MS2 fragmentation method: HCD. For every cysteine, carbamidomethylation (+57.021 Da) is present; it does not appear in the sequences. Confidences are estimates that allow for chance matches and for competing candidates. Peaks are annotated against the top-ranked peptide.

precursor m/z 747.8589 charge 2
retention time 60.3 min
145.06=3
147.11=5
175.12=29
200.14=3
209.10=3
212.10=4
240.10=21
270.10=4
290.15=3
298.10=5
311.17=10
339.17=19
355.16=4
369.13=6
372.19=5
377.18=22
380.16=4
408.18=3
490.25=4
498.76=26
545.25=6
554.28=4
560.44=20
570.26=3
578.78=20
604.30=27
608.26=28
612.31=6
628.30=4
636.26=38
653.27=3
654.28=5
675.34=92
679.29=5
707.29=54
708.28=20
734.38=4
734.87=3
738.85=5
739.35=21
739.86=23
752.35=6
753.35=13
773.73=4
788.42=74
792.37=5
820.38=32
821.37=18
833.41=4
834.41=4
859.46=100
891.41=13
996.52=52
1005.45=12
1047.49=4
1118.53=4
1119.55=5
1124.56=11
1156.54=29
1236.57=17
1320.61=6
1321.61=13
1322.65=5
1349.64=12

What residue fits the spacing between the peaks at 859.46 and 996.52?
The residue matching the gap of 137.06 is histidine (H), residue mass 137.06.

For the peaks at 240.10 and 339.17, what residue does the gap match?
A residue mass of 99.07, that of valine (V), matches the observed gap of 99.07.

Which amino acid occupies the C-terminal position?
The residue is arginine (R).

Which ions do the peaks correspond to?
  175.12 y1 +R
  290.15 y2 +D
  377.18 y3 +S
  604.30 y5 +NI
  675.34 y6 +A
  788.42 y7 +I
  859.46 y8 +A
  996.52 y9 +H
  498.76 y9^2+
  1156.54 y10 +C
  578.78 y10^2+
  240.10 b2 +(pyro)-QQ
  339.17 b3 +V
  636.26 b5 +CH
  707.29 b6 +A
  820.38 b7 +I
  891.41 b8 +A
  1005.45 b9 +N
  1118.53 b10 +I
  1320.61 b12 +SD
  212.10 a2
  311.17 a3
  608.26 a5
  679.29 a6
  792.37 a7
  738.85 precursor-H2O^2+
  209.10 int HA
  270.10 int CH-CO
  298.10 int CH
  369.13 int CHA

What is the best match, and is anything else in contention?
1. (pyro)-QQVCHAIANISDR [99%]

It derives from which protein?
Condensin complex subunit 1 (NCAPD2, Q15021), residues 813 to 825.

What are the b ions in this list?
b2, b3, b5, b6, b7, b8, b9, b10 and b12.